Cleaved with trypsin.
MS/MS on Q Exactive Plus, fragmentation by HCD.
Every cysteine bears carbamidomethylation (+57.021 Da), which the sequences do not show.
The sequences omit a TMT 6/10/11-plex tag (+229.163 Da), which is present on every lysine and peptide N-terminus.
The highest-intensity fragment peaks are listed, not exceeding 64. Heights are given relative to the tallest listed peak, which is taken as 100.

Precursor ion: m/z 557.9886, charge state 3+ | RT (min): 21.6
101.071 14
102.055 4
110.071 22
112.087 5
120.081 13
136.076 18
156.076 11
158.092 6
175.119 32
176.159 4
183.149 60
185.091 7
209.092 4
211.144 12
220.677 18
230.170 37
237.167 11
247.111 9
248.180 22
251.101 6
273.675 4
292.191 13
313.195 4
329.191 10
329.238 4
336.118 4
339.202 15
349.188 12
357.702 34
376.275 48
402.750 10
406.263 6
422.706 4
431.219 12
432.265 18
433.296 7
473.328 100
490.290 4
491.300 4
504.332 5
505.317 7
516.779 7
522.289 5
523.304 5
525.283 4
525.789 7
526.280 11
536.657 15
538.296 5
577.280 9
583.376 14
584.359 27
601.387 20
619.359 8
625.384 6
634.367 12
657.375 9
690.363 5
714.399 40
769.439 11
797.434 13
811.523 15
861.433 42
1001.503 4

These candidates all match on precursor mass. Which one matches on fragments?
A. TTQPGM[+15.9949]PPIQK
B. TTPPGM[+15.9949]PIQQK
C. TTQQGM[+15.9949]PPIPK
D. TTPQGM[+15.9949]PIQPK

Answer: D

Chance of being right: 99%
Peak assignments: imm(Q) = 101.071, whole tag = 230.170, y2(2+) = 237.167, PIQ internal = 339.202, y1 = 376.275, y5(2+) = 406.263, b2 = 432.265, y2 = 473.328, parent-64(3+) = 536.657, y3-18 = 583.376, y3-17 = 584.359, y3 = 601.387, b4 = 657.375, b5 = 714.399, b6-64 = 797.434, y5 = 811.523, b6 = 861.433